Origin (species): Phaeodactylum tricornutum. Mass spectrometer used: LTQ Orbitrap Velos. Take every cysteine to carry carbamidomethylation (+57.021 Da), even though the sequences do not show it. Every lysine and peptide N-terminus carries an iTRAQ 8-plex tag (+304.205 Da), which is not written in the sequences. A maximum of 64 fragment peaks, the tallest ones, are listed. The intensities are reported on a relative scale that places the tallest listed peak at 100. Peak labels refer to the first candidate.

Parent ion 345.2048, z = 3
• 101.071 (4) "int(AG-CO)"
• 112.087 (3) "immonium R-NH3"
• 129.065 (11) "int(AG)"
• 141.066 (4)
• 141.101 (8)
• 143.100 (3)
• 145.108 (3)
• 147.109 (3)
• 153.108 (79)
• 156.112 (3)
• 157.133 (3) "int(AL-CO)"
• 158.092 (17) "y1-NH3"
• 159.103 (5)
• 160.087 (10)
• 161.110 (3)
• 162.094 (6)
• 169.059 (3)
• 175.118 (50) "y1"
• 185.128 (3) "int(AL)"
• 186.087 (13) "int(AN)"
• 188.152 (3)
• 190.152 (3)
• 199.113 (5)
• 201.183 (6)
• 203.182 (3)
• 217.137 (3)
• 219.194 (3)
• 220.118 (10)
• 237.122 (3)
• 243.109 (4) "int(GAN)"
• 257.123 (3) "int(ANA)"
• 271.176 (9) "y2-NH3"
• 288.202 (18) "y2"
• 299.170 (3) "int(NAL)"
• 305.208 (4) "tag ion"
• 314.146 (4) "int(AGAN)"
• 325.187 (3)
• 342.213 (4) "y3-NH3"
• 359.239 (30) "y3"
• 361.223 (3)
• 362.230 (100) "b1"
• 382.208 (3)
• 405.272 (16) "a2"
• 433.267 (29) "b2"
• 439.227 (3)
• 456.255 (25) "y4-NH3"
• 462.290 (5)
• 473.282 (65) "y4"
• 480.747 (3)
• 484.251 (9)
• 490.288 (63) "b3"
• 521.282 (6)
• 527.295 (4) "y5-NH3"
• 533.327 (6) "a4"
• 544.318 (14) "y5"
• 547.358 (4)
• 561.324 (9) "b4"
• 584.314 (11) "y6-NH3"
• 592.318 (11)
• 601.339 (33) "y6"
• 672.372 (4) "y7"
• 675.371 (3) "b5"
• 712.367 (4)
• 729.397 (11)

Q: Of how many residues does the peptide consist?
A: The peptide has 8 residues.

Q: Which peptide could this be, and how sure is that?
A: GAGANALR
Match confidence: confident, 99%
Close rivals: none found

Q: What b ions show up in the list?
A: b1, b2, b3, b4 and b5.

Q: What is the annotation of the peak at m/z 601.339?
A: mz=601.339; ion=y6; description=the last 6 residues (GANALR), charge 1+